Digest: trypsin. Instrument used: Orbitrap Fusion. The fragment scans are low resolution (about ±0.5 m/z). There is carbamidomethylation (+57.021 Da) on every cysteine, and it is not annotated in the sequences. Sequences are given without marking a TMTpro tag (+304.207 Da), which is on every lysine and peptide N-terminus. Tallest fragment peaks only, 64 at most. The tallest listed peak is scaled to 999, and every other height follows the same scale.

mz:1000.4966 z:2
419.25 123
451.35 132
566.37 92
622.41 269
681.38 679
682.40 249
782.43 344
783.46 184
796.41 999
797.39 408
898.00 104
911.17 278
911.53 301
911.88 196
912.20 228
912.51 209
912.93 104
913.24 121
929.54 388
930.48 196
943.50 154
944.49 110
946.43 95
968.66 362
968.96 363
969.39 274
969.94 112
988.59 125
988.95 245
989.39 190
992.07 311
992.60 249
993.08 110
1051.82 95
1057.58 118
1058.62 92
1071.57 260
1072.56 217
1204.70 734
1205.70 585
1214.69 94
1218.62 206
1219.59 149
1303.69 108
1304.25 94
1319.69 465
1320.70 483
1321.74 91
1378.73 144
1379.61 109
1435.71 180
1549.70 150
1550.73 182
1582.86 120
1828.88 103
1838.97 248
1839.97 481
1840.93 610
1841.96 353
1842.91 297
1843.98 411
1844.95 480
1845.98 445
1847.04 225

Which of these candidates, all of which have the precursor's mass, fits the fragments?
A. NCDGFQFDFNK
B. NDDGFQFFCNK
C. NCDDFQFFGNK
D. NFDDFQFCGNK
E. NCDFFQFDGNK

Chosen: D (NFDDFQFCGNK). In terms of matched b and y ions, the counts are 5 for A, 4 for B, 6 for C, 17 for D and 7 for E.

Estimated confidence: very strong, 99%
Labelled peaks: [(451.35, "y1"), (622.41, "y3"), (782.43, "y4"), (929.54, "y5"), (1057.58, "y6"), (1204.70, "y7"), (1319.69, "y8"), (419.25, "b1"), (566.37, "b2"), (681.38, "b3"), (796.41, "b4"), (943.50, "b5"), (1071.57, "b6"), (1218.62, "b7"), (1378.73, "b8"), (1435.71, "b9"), (1549.70, "b10"), (682.40, "b3 isotope"), (783.46, "y4 isotope"), (797.39, "b4 isotope"), (930.48, "y5 isotope"), (944.49, "b5 isotope"), (1058.62, "y6 isotope"), (1072.56, "b6 isotope"), (1205.70, "y7 isotope"), (1219.59, "b7 isotope"), (1320.70, "y8 isotope"), (1379.61, "b8 isotope")]